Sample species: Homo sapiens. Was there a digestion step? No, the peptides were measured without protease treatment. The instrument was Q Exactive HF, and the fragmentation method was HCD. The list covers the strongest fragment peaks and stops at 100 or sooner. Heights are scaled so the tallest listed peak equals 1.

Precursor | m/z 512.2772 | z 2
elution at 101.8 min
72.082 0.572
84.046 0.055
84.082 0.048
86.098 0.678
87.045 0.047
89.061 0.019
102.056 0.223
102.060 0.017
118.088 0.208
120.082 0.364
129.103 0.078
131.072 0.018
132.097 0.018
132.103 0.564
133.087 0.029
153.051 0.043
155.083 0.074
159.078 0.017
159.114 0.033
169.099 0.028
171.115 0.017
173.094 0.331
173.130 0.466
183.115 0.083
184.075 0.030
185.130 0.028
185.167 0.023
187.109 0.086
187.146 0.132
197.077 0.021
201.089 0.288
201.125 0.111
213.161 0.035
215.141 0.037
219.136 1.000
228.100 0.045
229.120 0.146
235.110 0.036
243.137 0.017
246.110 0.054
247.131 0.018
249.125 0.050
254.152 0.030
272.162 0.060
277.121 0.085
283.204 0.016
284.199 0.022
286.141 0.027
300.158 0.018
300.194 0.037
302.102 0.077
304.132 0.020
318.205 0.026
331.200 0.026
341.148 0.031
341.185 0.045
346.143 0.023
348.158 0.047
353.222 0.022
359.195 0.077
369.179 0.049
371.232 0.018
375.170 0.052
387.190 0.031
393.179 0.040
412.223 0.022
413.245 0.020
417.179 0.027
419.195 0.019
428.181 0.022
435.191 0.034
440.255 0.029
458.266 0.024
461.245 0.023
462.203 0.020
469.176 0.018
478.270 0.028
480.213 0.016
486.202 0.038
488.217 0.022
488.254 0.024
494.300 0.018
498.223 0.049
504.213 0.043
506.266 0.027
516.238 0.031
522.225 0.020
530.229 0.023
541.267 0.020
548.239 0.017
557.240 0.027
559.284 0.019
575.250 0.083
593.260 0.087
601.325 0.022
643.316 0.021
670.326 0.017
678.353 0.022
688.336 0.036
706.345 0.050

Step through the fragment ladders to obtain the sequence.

The neutral mass is 1022.540 Da for the 2+ precursor at m/z 512.2772.

Stepping through the y ions from the C-terminus, beginning from water plus a proton (19.018):
y1 132.103: +113.085 = L/I
y2 219.136: +87.033 = S
y3 318.205: +99.069 = V
Subtracting the last y ion from MH+: 705.34 = residues not identified by this step

With a proton (1.007) as the starting point, the b ladder from the N-terminus reads:
b2 201.089: +200.082 = perhaps A + E, or C + P (order unknown)
b3 348.158: +147.069 = F
b4 435.191: +87.033 = S
b5 522.225: +87.034 = S
b6 593.260: +71.035 = A
b7 706.345: +113.085 = L/I
Gap from the last b ion to MH+ - H2O: 299.19 = residues not identified by this step

Putting the steps together: <gap 200.082>FSSALVSL. This is not a full sequence. I and L are not distinguished.

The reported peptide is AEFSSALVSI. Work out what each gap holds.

AE accounts for the 200.082 gap (calc. 200.080).
Calculated mass 1022.528 Da; observed 1022.540 Da.

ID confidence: 99%
Ion assignments:
132.10 → y1
219.14 → y2
318.21 → y3
201.09 → b2
348.16 → b3
435.19 → b4
522.23 → b5
593.26 → b6
706.35 → b7
201.13 → y2-18
300.19 → y3-18
417.18 → b4-18
504.21 → b5-18
575.25 → b6-18
688.34 → b7-18
173.09 → a2
678.35 → a7
159.08 → int(SA)
159.11 → int(VS-28)
169.10 → int(VS-18)
185.13 → int(AL)
185.17 → int(LV-28)
187.11 → int(VS)
213.16 → int(LV)
228.10 → int(SSA-18)
235.11 → int(FS)
246.11 → int(SSA)
249.13 → int(EF-28)
254.15 → int(SAL-18)
272.16 → int(SAL)
277.12 → int(EF)
284.20 → int(ALV)
359.20 → int(SSAL)
371.23 → int(SALV)
393.18 → int(FSSA)
72.08 → immonium V
84.05 → immonium E-18
86.10 → immonium L/I
102.06 → immonium E
120.08 → immonium F